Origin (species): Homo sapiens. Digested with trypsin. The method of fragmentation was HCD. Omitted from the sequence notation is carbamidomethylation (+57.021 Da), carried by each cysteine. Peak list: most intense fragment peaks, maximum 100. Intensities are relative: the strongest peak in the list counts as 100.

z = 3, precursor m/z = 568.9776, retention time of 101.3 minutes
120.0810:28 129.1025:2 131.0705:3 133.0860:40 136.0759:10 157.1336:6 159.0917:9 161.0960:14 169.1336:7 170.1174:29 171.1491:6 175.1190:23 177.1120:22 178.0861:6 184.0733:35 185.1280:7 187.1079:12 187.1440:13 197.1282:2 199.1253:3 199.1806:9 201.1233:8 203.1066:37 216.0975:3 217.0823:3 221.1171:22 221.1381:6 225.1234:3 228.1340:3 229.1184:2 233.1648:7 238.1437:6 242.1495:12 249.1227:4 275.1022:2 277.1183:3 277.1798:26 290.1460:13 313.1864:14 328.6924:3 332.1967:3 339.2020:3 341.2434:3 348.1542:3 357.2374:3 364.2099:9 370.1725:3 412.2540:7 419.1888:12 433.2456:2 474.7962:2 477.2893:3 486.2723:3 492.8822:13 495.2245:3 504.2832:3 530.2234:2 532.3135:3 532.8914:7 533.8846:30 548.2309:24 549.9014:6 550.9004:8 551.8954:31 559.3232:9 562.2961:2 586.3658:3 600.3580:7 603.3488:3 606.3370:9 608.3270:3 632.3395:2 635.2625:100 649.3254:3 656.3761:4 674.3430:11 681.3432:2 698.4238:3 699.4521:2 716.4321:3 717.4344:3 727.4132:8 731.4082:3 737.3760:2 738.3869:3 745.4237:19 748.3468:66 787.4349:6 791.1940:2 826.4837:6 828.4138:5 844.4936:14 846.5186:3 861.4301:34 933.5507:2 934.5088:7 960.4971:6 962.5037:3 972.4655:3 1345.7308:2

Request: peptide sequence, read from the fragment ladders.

Given a precursor m/z of 568.9776 and a charge of 3+, the neutral mass equals 1703.911 Da.

y ions, from the C-terminus, starting at water plus a proton (19.018):
y1 175.1190: +156.1012 = R
y2 290.1460: +115.0270 = D
y3 419.1888: +129.0428 = E
y4 548.2309: +129.0421 = E
y5 635.2625: +87.0316 = S
y6 748.3468: +113.0843 = L/I
y7 861.4301: +113.0833 = L/I
y8 960.4971: +99.0670 = V
MH+ minus the last y ion: 744.42 = a gap that this step does not resolve

b series, read from the N-terminus, beginning at a proton (1.007):
b2 242.1495: +241.1422 = maybe L/I + Q; order not shown
b3 313.1864: +71.0369 = A
b 745.4237: +432.2373 = a gap that this step does not resolve
b 844.4936: +99.0699 = V

The steps fix <gap 241.1422>A<gap 432.2373>VLLSEEDR, where a mass stands for residues that they leave open. L = Leu or Ile.

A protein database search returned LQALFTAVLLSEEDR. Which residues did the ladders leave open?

241.1422 Da is LQ, whose residues add up to 241.143.
432.2373 Da is LFTA, whose residues add up to 432.237.
Total: 1703.909 Da calculated, 1703.911 Da from the precursor.

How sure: confident
Assigned peaks: 120.0810 is Imm-F; 175.1190 is y1; 225.1234 is b2-NH3; 242.1495 is b2; 290.1460 is y2; 313.1864 is b3; 332.1967 is ALF internal; 419.1888 is y3; 433.2456 is ALFT internal; 530.2234 is y4-H2O; 548.2309 is y4; 635.2625 is y5; 656.3761 is b6-H2O; 727.4132 is b7-H2O; 745.4237 is b7; 748.3468 is y6; 826.4837 is b8-H2O; 844.4936 is b8; 861.4301 is y7; 960.4971 is y8